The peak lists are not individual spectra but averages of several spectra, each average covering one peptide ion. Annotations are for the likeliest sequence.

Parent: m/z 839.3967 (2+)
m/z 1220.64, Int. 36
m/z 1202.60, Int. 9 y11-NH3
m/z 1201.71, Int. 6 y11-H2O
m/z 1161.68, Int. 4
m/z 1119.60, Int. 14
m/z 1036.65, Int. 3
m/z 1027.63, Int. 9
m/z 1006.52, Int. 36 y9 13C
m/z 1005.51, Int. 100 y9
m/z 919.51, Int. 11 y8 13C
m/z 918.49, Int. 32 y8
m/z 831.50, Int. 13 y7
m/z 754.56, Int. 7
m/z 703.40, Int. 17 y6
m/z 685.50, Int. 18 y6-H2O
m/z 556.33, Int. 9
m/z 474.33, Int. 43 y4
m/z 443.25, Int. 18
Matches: {"DMLVTISSQNDGQNR": "90%"}
Modifications: none
Molecular formula: C66H112N22O27S
Share of listed intensity explained: 74%
Stretches of unproven order: D1-I6, N10-D11, G12-R15

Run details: The sample material stems from Zea mays. Dissociation method: HCD. Fragment masses are of low resolution, good to about 0.5 m/z.